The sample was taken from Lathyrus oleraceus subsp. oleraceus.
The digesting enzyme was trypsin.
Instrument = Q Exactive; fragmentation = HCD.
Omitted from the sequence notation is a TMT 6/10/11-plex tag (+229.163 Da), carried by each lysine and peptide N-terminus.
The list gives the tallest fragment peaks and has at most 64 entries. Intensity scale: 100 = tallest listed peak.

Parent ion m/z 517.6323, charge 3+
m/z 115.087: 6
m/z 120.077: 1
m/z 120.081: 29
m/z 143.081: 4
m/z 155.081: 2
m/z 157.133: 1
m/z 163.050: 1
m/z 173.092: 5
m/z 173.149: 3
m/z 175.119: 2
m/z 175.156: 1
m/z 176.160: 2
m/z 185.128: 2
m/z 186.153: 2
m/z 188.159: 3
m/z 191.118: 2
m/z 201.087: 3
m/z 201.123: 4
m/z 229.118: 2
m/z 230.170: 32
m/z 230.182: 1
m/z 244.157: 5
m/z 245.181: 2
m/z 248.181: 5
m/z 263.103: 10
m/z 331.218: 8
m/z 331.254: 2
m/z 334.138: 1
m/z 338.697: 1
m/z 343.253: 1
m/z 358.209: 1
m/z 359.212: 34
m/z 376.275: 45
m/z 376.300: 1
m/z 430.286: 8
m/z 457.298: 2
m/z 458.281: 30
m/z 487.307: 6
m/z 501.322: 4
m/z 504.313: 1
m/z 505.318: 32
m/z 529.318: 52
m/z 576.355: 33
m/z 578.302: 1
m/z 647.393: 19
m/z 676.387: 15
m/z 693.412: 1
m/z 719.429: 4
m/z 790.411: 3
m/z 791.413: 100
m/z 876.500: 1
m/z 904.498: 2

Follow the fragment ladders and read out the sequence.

The precursor ion (m/z 517.6323, charge 3+) has a neutral mass of 1549.875 Da.

From the C-terminus, the y series, with water plus one proton (19.018) as its origin:
y1 376.275: +357.257 = K(+229.16)
y2 505.318: +129.043 = E
y3 576.355: +71.037 = A
y4 647.393: +71.038 = A
Last y ion to MH+: 903.49 = a gap (residues unknown)

Reading the b ions from the N-terminus, with a proton (1.007) as the start:
b1 359.212: +358.205 = E with the terminal +229.16
b2 458.281: +99.069 = V
b3 529.318: +71.037 = A
b4 676.387: +147.069 = F
b5 791.413: +115.026 = D
b6 904.498: +113.085 = L/I

Matched to EVAFDIAAEK, 1549.876 Da calc. The mass differences alone cannot distinguish L from I.

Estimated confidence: 0.99
Annotated peaks: 115.087 = internal AA-CO; 120.081 = immonium F; 143.081 = internal AA; 157.133 = internal IA-CO; 173.092 = internal AE-CO; 185.128 = internal IA; 201.087 = internal AE; 201.123 = internal DI-CO; 229.118 = internal DI; 230.170 = cleaved tag; 244.157 = y2-H2O++; 263.103 = internal FD; 331.218 = a1+; 334.138 = internal AFD; 359.212 = b1+; 376.275 = y1+; 430.286 = a2+; 458.281 = b2+; 487.307 = y2-H2O+; 501.322 = a3+; 505.318 = y2+; 529.318 = b3+; 576.355 = y3+; 647.393 = y4+; 676.387 = b4+; 791.413 = b5+; 876.500 = a6+; 904.498 = b6+